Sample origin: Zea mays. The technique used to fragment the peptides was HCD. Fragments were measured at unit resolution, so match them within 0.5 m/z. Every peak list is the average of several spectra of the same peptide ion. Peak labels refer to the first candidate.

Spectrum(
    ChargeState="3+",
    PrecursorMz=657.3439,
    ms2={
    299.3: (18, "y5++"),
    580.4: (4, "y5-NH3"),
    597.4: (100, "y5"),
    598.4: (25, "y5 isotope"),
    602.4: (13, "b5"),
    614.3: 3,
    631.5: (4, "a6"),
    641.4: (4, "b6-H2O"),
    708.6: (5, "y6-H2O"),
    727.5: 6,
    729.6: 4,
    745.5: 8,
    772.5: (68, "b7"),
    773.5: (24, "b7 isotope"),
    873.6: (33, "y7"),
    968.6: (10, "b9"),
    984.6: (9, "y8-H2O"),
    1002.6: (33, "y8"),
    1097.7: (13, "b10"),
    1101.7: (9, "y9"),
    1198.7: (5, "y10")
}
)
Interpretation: FHGFLGLPVEFEPEVPR
Reliability: 90%
Modified residues: none | Order not fixed by the main ion series: F1-L5, G6-L7, F11-E12, P13-R17